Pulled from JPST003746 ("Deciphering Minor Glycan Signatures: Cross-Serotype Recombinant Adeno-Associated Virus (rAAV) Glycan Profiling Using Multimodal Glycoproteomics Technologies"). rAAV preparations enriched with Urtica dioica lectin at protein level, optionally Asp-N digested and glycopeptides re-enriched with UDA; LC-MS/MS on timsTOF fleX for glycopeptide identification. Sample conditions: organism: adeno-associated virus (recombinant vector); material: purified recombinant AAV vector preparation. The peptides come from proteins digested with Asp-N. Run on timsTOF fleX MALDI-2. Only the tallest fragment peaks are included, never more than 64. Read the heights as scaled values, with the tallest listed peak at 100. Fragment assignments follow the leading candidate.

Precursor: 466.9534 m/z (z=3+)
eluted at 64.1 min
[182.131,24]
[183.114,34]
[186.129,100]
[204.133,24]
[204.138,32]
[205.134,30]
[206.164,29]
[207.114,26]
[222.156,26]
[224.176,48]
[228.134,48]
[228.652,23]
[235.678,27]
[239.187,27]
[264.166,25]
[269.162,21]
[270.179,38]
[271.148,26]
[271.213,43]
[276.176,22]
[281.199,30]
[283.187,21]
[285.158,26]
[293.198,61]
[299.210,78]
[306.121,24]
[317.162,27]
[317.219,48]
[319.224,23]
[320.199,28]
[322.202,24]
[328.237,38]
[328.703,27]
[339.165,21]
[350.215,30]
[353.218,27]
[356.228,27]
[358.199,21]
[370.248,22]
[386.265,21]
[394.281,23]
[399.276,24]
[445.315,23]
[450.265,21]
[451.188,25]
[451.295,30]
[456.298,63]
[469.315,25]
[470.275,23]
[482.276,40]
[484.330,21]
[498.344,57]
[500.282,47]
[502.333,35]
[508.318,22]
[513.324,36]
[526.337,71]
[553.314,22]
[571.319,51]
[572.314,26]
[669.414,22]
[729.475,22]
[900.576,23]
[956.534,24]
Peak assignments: y2 204.13; y3 317.22; y4 445.32; y5 502.33; y8 729.48; b5 500.28; b6 571.32; b5-H2O 482.28; b6-H2O 553.31
Proposed peptides:
* DGAKKAVGGLGKLGK 90%
Chemical formula: C61H111N19O18
Bonds covered: 7 of 14
Neutral mass: 1397.838 Da